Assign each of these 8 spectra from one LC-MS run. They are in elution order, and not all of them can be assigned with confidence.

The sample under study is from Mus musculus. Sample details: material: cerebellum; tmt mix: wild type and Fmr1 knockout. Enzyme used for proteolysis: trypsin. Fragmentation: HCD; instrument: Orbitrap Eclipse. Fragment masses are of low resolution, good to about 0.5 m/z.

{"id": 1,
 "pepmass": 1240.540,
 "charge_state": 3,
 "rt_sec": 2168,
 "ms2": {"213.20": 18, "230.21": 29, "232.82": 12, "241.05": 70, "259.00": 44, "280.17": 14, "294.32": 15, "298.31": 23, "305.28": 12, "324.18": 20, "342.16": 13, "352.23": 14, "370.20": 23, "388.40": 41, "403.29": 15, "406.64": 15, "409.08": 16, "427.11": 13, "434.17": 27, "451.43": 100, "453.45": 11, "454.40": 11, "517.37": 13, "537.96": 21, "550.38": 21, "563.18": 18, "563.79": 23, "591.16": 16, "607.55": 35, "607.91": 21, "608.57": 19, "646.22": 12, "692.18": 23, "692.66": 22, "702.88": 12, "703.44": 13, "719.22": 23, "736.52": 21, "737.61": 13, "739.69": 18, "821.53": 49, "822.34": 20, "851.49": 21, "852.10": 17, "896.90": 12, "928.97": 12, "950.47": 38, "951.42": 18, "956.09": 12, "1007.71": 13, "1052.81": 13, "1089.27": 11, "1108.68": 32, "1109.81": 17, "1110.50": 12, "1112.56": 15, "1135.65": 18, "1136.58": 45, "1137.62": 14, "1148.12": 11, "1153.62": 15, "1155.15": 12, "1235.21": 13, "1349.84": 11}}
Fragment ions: [(451.43, "y_1 +K[+304.2071]"), (550.38, "y_2 +V"), (607.55, "y_3 +G"), (736.52, "y_4 +E"), (851.49, "y_5 +D"), (259.00, "b_2 +EE"), (388.40, "b_3 +E"), (517.37, "b_4 +E"), (646.22, "b_5 +E"), (703.44, "b_6 +G"), (1112.56, "b_16++"), (241.05, "b_2-H2O"), (370.20, "b_3-H2O")]
First choice: EEEEEGEK[+304.2071]EEEEEGQEEEEEEDEGVK[+304.2071] (confidence 90%)

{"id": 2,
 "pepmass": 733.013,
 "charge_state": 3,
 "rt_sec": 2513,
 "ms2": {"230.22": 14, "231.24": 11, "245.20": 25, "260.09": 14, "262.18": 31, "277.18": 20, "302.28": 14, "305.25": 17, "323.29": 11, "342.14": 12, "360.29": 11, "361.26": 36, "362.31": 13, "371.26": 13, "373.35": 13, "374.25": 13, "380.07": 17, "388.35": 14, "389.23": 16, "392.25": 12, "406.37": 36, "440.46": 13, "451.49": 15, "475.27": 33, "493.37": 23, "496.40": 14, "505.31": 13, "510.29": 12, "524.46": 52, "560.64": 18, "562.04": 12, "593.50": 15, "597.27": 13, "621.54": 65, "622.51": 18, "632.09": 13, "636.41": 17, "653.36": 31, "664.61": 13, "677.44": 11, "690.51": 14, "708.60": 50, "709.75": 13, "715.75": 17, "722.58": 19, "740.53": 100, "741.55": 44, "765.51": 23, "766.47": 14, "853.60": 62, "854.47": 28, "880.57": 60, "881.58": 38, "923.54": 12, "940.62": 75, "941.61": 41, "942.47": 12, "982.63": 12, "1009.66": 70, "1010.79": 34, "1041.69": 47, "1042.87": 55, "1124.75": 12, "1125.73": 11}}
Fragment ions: [(262.18, "y_2 +SR"), (361.26, "y_3 +V"), (524.46, "y_4 +Y"), (653.36, "y_5 +E"), (740.53, "y_6 +S"), (853.60, "y_7 +L"), (940.62, "y_8 +S"), (1041.69, "y_9 +T"), (406.37, "b_1 +[+304.2071]-T"), (493.37, "b_2 +S"), (621.54, "b_3 +Q"), (708.60, "b_4 +S"), (765.51, "b_5 +G"), (880.57, "b_6 +D"), (1009.66, "b_7 +E"), (636.41, "y_5-NH3"), (690.51, "b_4-H2O"), (593.50, "a_3"), (622.51, "b_3 M+1"), (709.75, "b_4 M+1"), (741.55, "y_6 M+1"), (766.47, "b_5 M+1"), (854.47, "y_7 M+1"), (881.58, "b_6 M+1"), (941.61, "y_8 M+1"), (1010.79, "b_7 M+1")]
First choice: [+304.2071]-TSQSGDEM[+15.9949]TSLSEYVSR (confidence 99%)

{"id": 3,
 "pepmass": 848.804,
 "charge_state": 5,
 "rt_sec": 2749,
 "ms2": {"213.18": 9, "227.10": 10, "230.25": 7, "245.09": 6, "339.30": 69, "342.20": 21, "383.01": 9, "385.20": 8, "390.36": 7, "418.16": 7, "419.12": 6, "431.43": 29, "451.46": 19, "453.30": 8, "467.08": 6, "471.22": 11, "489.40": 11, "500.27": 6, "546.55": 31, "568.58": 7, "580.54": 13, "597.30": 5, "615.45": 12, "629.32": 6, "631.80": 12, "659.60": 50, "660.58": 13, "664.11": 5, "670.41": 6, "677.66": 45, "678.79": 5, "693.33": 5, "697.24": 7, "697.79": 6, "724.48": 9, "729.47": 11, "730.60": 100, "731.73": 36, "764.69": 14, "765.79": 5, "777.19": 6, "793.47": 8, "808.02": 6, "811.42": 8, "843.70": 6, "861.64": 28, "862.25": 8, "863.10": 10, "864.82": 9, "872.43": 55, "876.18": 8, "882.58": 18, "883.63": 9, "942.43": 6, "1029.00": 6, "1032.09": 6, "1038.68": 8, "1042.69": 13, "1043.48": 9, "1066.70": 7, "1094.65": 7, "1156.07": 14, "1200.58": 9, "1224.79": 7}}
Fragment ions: [(451.46, "y_1 +K[+304.2071]"), (580.54, "y_2 +E"), (677.66, "y_3 +P"), (339.30, "y_3++"), (764.69, "y_4 +S"), (383.01, "y_4++"), (861.64, "y_5 +P"), (431.43, "y_5++"), (467.08, "y_6++ +A"), (872.43, "y_14++"), (1042.69, "y_17++ +PED"), (1156.07, "y_19++ +PE"), (489.40, "b_2 +[+304.2071]-LA"), (546.55, "b_3 +G"), (659.60, "b_4 +L"), (730.60, "b_5 +A"), (615.45, "b_10++"), (843.70, "y_5-H2O"), (390.36, "a_1"), (678.79, "y_3 M+1"), (731.73, "b_5 M+1"), (765.79, "y_4 M+1")]
First choice: [+304.2071]-LAGLAPGDDDDDPDEEPEPEDPRAPSSQSAPSPEK[+304.2071] as its M+1 isotope (confidence 50%); else [+304.2071]-LAGLAPGDDDDDPDEEPEPEDPRAPSSQ[+0.9840]SAPSPEK[+304.2071] (confidence 30%)

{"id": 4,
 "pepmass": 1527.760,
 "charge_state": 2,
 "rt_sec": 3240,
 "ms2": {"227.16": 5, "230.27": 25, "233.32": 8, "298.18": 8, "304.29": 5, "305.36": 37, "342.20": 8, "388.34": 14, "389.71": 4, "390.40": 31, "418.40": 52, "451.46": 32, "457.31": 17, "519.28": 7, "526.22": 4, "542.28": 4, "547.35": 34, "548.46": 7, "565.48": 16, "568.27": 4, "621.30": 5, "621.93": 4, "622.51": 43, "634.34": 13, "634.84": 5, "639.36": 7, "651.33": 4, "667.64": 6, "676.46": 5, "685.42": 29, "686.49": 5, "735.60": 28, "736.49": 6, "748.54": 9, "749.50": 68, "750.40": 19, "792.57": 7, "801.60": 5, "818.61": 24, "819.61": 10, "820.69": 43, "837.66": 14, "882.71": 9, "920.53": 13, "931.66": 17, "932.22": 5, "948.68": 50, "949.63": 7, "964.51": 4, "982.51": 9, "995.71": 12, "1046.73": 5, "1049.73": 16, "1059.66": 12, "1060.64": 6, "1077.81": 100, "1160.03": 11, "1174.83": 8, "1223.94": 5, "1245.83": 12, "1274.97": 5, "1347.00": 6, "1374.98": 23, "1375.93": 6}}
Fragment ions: [(451.46, "y_1 +K[+304.2071]"), (565.48, "y_2 +N"), (622.51, "y_3 +G"), (735.60, "y_4 +L"), (882.71, "y_5 +M[+15.9949]"), (995.71, "y_6 +I"), (1223.94, "y_8 +LD"), (418.40, "b_1 +[+304.2071]-I"), (547.35, "b_2 +E"), (634.34, "b_3 +S"), (749.50, "b_4 +D"), (820.69, "b_5 +A"), (948.68, "b_6 +Q"), (1077.81, "b_7 +E"), (1174.83, "b_8 +P"), (1245.83, "b_9 +A"), (1374.98, "b_10 +E"), (931.66, "b_6-NH3"), (1059.66, "b_7-H2O"), (390.40, "a_1"), (792.57, "a_5"), (920.53, "a_6"), (1049.73, "a_7"), (736.49, "y_4 M+1"), (750.40, "b_4 M+1"), (949.63, "b_6 M+1"), (1375.93, "b_10 M+1")]
First choice: [+304.2071]-IESDAQEPAEPEDDLDIM[+15.9949]LGNK[+304.2071] as its M+1 isotope (confidence 99%)

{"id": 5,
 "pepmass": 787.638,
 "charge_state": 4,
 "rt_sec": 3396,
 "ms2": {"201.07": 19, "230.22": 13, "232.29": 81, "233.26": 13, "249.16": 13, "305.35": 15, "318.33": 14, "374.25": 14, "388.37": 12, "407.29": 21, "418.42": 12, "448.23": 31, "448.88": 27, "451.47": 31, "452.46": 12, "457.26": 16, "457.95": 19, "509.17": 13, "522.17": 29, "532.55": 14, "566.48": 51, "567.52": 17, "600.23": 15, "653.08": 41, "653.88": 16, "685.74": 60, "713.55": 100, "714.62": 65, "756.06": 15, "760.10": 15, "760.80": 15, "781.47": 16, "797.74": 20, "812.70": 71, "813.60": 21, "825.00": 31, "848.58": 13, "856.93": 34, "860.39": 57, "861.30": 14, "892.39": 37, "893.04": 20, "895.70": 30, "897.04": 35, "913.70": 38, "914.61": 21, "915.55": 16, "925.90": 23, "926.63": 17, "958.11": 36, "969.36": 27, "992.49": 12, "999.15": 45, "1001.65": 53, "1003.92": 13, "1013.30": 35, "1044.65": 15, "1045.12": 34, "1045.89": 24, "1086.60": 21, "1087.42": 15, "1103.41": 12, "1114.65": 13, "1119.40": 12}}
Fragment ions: none made
First choice: no confident match

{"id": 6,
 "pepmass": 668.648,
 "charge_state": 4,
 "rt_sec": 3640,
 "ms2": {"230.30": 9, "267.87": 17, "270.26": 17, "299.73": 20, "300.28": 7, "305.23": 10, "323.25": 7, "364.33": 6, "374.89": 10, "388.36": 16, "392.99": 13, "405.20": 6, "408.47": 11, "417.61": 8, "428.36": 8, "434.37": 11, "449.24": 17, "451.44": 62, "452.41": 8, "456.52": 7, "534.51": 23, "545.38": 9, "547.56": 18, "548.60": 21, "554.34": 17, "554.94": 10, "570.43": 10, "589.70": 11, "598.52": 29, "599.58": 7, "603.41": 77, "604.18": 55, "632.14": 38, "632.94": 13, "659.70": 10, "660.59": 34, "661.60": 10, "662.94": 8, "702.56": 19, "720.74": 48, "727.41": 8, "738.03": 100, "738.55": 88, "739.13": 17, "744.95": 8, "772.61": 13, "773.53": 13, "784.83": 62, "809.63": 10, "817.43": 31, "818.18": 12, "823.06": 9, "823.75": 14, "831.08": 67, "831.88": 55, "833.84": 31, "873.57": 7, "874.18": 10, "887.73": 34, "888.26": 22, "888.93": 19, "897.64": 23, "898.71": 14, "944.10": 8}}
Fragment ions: [(451.44, "y_1 +K[+304.2071]"), (598.52, "y_2 +M[+15.9949]"), (727.41, "y_3 +E"), (364.33, "y_3++"), (392.99, "y_4++ +G"), (897.64, "y_5 +L"), (434.37, "b_1 +[+304.2071]-E"), (547.56, "b_2 +I"), (660.59, "b_3 +L"), (603.41, "b_5++ +LK[+304.2071]"), (632.14, "b_6++ +G"), (738.03, "b_8++ +PD"), (831.08, "b_9++ +W"), (887.73, "b_10++ +I"), (944.10, "b_11++ +L"), (452.41, "y_1 M+1"), (599.58, "y_2 M+1"), (661.60, "b_3 M+1"), (898.71, "y_5 M+1")]
First choice: [+304.2071]-EILLK[+304.2071]GPDWILGEM[+15.9949]K[+304.2071] as its M+1 isotope (confidence 99%)

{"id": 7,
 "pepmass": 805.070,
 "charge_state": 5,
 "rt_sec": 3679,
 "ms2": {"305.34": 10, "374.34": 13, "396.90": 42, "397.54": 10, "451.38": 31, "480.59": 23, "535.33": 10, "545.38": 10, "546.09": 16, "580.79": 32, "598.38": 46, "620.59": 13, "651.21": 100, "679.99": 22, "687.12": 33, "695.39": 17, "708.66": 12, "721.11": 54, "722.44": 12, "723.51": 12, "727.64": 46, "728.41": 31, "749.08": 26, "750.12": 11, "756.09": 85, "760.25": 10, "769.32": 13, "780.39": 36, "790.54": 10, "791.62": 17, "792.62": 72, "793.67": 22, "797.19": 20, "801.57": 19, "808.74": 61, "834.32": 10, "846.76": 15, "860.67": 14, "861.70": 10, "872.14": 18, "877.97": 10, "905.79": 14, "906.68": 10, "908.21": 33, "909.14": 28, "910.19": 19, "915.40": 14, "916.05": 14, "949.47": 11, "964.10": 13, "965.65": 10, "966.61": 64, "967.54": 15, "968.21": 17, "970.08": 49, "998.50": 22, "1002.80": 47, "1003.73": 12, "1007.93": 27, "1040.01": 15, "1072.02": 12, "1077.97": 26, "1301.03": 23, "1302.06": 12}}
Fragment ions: [(451.38, "y_1 +K[+304.2071]"), (580.79, "y_2 +E"), (695.39, "y_3 +D"), (792.62, "y_4 +P"), (396.90, "y_4++"), (905.79, "y_5 +L"), (1002.80, "y_6 +P"), (908.21, "y_21+++"), (374.34, "b_4++"), (480.59, "b_6++ +PD"), (1301.03, "b_9 +IID"), (651.21, "b_9++"), (877.97, "b_21+++"), (1040.01, "b_25+++"), (791.62, "b_12++ or b_19-H2O+++"), (793.67, "y_4 M+1"), (906.68, "y_5 M+1"), (1003.73, "y_6 M+1"), (1302.06, "b_9 M+1")]
First choice: [+304.2071]-ATNRPDIIDPAILRPGRLDQLIYIPLPDEK[+304.2071] (confidence 90%)

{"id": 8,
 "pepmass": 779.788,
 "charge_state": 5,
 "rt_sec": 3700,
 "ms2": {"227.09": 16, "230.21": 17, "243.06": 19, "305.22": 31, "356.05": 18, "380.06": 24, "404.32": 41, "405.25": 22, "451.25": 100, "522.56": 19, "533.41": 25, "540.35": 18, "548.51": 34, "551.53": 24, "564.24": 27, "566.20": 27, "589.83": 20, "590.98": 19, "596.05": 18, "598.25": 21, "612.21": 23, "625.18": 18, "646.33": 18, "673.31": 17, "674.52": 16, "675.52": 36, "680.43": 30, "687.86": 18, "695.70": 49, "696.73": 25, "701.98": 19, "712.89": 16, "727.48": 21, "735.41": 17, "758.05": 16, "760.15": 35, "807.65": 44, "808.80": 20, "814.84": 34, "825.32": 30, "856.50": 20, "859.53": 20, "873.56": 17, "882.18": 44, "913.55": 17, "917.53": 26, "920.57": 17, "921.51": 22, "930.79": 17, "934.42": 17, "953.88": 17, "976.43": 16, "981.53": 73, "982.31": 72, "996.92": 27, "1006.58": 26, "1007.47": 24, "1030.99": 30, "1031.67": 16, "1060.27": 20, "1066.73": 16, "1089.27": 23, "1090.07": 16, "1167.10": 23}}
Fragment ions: [(451.25, "y_1 +K[+304.2071]"), (566.20, "y_2 +D"), (807.65, "y_5 +PSG"), (404.32, "y_5++"), (920.57, "b_6"), (695.70, "b_10++"), (760.15, "b_11++ +Q"), (981.53, "b_15++"), (882.18, "b_13++ or y_14++"), (917.53, "y_15++ or b_14++"), (1030.99, "y_17++ or b_16++"), (1066.73, "y_18++ or b_17++"), (808.80, "y_5 M+1")]
First choice: [+304.2071]-EEGGENRDQAQEDAQVAAEILEIADTPSGDK[+304.2071] as its M+1 isotope (confidence 85%)